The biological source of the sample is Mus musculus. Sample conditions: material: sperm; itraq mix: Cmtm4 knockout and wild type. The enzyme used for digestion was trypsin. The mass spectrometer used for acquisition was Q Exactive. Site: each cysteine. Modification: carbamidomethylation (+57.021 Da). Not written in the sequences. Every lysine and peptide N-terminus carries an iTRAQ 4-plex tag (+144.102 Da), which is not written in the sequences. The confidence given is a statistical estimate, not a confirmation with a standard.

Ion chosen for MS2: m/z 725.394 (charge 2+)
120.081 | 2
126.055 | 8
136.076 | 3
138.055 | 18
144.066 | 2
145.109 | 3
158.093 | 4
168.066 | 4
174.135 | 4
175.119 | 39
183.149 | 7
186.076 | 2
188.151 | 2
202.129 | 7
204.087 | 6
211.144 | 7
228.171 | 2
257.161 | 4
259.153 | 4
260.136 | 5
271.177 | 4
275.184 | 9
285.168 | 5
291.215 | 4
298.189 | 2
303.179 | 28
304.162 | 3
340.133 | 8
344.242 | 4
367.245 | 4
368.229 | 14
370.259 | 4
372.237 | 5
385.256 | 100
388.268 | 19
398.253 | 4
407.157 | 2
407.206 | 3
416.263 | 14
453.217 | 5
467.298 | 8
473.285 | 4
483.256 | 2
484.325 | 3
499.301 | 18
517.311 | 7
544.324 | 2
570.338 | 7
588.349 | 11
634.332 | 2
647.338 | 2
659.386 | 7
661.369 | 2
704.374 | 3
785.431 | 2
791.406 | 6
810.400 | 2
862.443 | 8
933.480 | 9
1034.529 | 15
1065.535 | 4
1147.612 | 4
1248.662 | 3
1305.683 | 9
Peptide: GTITAASGFDPLR
Probability: 99%
Modifications: only the fixed ones
Matched intensity: 75%
Protein match: Annexin A11 (Anxa11, P97384)
Protein positions: 190-202
Protein's organism: Mus musculus
Observed mass: 1448.773 Da
Order not shown by the fragments: G8-D10, P11-L12
Assigned peaks:
120.081 | 2 (imm. F)
126.055 | 8 (unassigned)
136.076 | 3 (unassigned)
138.055 | 18 (unassigned)
144.066 | 2 (unassigned)
145.109 | 3 (whole tag)
158.093 | 4 (y1-17)
168.066 | 4 (unassigned)
174.135 | 4 (a1)
175.119 | 39 (y1)
183.149 | 7 (int PL-28)
186.076 | 2 (unassigned)
188.151 | 2 (unassigned)
202.129 | 7 (b1)
204.087 | 6 (unassigned)
211.144 | 7 (int PL)
228.171 | 2 (unassigned)
257.161 | 4 (unassigned)
259.153 | 4 (unassigned)
260.136 | 5 (unassigned)
271.177 | 4 (y2-17)
275.184 | 9 (a2)
285.168 | 5 (b2-18)
291.215 | 4 (unassigned)
298.189 | 2 (unassigned)
303.179 | 28 (b2)
304.162 | 3 (unassigned)
340.133 | 8 (unassigned)
344.242 | 4 (unassigned)
367.245 | 4 (y3-18)
368.229 | 14 (y3-17)
370.259 | 4 (unassigned)
372.237 | 5 (unassigned)
385.256 | 100 (y3)
388.268 | 19 (a3)
398.253 | 4 (b3-18)
407.157 | 2 (int SGFD)
407.206 | 3 (unassigned)
416.263 | 14 (b3)
453.217 | 5 (unassigned)
467.298 | 8 (unassigned)
473.285 | 4 (unassigned)
483.256 | 2 (y4-17)
484.325 | 3 (unassigned)
499.301 | 18 (b4-18)
517.311 | 7 (b4)
544.324 | 2 (unassigned)
570.338 | 7 (b5-18)
588.349 | 11 (b5)
634.332 | 2 (unassigned)
647.338 | 2 (unassigned)
659.386 | 7 (b6)
661.369 | 2 (unassigned)
704.374 | 3 (y6)
785.431 | 2 (b8-18)
791.406 | 6 (y7)
810.400 | 2 (unassigned)
862.443 | 8 (y8)
933.480 | 9 (y9)
1034.529 | 15 (y10)
1065.535 | 4 (b10)
1147.612 | 4 (y11)
1248.662 | 3 (y12)
1305.683 | 9 (unassigned)